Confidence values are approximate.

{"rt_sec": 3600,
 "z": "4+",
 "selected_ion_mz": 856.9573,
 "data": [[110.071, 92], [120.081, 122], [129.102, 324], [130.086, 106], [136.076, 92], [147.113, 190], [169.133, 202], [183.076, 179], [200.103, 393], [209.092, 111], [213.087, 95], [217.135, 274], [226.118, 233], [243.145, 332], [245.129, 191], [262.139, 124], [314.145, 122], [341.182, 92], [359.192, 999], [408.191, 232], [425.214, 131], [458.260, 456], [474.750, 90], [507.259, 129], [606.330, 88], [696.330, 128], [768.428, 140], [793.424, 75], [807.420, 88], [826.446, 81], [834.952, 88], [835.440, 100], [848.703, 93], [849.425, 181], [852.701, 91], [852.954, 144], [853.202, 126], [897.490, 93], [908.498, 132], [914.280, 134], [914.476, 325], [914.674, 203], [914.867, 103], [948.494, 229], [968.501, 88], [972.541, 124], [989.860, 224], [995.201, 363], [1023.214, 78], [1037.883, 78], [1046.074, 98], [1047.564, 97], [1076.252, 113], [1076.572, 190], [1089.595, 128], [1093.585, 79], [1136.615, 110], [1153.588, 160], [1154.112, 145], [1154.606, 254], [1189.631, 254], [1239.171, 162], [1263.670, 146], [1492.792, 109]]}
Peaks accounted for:
ion	m/z
y1+	147.113
y2+	262.139
y3+	359.192
y4+	458.260
y10+	1153.588
y14++	834.952
y15++	908.498
y16++	972.541
y17++	1046.074
y18++	1089.595
y19++	1154.112
y20++	1189.631
y20+++	793.424
y21++	1239.171
y21+++	826.446
y25+++	995.201
y26+++	1037.883
b2+	200.103
b3+	314.145
b7+	849.425
b7++	425.214
b8+	948.494
b8++	474.750
b9+	1047.564
b19++	1136.615
b25+++	989.860
b28+++	1093.585
y1-H2O+	129.102
y1-NH3+	130.086
y3-H2O+	341.182
b2-NH3+	183.076
parent-NH3++++	852.701
internal PD	213.087
internal PF-CO	217.135
internal NK	243.145
internal PF	245.129
internal PFY	408.191
internal PFYV	507.259
internal PFYVV	606.330
internal PLNQQD	696.330
Imm-F	120.081
Imm-Y	136.076
parent-NH3++++ isotope	852.954
parent-NH3++++ 2nd isotope	853.202
y19++ isotope	1154.606
Likeliest peptide: AQNKPFYVVAESFKFVRLFPLNQQDVPDK - 0.99
Modifications: none
Theoretical neutral mass: 3423.7979 Da
Error: +0.6 ppm
Protein match: Translation initiation factor eIF2B subunit alpha (EIF2B1, Q14232)
Protein's organism: Homo sapiens
Precursor neutral mass: 3423.800 Da
Order not shown by the fragments: A1-Q2, P5-Y7, V16-F19, P20-D25

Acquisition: Organism(s): Homo sapiens. Proteolytic enzyme: trypsin. These are HCD spectra.